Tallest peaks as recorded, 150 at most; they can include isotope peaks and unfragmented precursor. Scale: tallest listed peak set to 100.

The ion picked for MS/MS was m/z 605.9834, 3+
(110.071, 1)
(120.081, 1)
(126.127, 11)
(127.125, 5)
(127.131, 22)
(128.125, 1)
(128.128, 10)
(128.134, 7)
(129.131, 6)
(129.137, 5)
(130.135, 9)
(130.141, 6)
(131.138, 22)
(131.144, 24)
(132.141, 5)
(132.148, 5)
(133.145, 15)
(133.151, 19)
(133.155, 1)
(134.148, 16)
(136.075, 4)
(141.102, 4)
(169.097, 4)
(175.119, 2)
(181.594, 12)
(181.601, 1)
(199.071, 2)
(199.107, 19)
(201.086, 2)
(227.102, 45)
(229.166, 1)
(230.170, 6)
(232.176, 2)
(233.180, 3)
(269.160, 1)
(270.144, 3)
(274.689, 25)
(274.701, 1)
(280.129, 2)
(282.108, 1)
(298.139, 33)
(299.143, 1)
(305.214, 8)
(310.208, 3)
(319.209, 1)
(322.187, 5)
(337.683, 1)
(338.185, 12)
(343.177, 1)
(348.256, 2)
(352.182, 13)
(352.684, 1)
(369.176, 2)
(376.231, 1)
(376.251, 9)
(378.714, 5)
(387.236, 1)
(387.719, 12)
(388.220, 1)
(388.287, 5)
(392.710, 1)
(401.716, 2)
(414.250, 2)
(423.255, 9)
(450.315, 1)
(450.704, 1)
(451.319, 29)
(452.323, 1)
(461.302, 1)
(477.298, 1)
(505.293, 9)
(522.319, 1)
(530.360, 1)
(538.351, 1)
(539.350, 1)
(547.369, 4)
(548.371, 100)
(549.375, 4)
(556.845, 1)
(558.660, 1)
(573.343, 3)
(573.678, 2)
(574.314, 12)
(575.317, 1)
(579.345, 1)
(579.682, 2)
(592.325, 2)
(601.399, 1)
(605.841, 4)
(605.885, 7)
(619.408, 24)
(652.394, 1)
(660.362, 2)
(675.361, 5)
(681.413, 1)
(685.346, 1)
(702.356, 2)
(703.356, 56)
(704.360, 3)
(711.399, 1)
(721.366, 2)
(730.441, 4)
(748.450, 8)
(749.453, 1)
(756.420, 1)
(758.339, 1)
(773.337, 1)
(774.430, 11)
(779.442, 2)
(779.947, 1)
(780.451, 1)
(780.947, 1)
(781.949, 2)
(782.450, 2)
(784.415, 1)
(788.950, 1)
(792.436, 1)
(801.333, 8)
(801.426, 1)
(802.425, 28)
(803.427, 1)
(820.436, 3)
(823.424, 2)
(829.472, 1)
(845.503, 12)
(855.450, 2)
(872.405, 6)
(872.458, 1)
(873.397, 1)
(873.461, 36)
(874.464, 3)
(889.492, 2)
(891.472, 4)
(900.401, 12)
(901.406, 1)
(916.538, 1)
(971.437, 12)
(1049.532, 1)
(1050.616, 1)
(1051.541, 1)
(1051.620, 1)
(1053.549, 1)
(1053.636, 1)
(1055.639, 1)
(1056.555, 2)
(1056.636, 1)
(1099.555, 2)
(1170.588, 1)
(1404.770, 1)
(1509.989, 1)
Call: (tmtpro)-AES(ph)EVAPEAPK(tmtpro), 99%
Matched intensity: 78%; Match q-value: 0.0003
Labelled peaks:
mz,ion
126.127,tag reporter
127.125,tag reporter
127.131,tag reporter
128.125,tag reporter
128.128,tag reporter
128.134,tag reporter
129.131,tag reporter
129.137,tag reporter
130.135,tag reporter
130.141,tag reporter
131.138,tag reporter
131.144,tag reporter
132.141,tag reporter
132.148,tag reporter
133.145,tag reporter
133.151,tag reporter
133.155,tag reporter
134.148,tag reporter
141.102,int(AP-CO)
169.097,int(AP)
199.107,int(PE-CO)
201.086,int(EA)
227.102,int(PE)
274.689,y2++
280.129,int(APE-H2O)
298.139,int(APE)
299.143,int(APE) isotope
305.214,whole tag
310.208,y3++
348.256,a1
369.176,int(APEA)
376.251,b1
414.250,y5-H2O++
423.255,y5++
451.319,y1
452.323,y1 isotope
477.298,a2
505.293,b2
530.360,y2-H2O
548.371,y2
549.375,y2 isotope
574.314,b3-H3PO4
575.317,b3-H3PO4 isotope
601.399,y3-H2O
619.408,y3
703.356,b4-H3PO4
704.360,b4-H3PO4 isotope
730.441,y4-H2O
748.450,y4
749.453,y4 isotope
773.337,a4
801.333,b4
802.425,b5-H3PO4
803.427,b5-H3PO4 isotope
845.503,y5
872.405,a5
873.461,b6-H3PO4
874.464,b6-H3PO4 isotope
900.401,b5
901.406,b5 isotope
916.538,y6
971.437,b6
1099.555,b8-H3PO4
1170.588,b9-H3PO4

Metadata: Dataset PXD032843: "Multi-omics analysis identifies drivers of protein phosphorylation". The sample originates from Mus musculus. Sample details: strain: Collaborative Cross strains (mixed in multiplex); material: heart; treatment: fasted 6 hours; extract: Fe-NTA phosphopeptide enrichment; multiplexed samples: male and female mice of 58 Collaborative Cross strains plus pooled reference. Cleavage enzyme: trypsin. The spectra were recorded with HCD fragmentation.